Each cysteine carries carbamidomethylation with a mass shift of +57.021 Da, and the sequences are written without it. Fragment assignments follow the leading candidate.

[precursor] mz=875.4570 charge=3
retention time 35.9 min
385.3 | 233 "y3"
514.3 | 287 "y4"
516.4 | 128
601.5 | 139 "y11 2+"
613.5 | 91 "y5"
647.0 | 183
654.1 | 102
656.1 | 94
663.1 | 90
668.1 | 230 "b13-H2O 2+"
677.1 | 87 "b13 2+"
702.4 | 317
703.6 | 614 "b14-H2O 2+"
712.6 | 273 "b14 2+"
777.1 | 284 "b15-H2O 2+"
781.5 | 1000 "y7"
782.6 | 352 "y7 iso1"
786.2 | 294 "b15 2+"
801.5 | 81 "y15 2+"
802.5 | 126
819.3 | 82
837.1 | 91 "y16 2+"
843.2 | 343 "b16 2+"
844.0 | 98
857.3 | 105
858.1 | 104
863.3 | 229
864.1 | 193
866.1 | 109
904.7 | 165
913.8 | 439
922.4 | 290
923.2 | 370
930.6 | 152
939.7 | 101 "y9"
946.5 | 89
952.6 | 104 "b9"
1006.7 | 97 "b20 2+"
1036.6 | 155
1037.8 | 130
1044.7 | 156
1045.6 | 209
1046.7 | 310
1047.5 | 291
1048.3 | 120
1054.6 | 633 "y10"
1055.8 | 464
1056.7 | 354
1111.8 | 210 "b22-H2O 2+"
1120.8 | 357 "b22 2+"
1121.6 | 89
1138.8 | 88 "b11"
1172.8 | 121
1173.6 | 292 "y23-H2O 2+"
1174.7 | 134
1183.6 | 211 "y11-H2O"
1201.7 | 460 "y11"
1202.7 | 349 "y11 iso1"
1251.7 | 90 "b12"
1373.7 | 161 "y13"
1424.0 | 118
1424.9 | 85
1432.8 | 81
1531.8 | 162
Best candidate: IFVHSGPTIADLTAFN[Deamidated]GTPAVEPIR (98%)
Monoisotopic mass: 2623.3646 Da | Bond coverage: 12 of 24 | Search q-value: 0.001 | Stretches of unproven order: I1-I9, G17-T18, P19-A20, P23-R25

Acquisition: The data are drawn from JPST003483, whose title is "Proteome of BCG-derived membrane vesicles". The biological source of the sample is Mycobacterium tuberculosis variant bovis BCG. Sample details: strain: BCG; material: membrane vesicles; extract: SDS-PAGE in-gel tryptic digest. The sample was digested using trypsin. Which instrument? LTQ Orbitrap Velos Pro. Fragment tolerance: 0.5 m/z.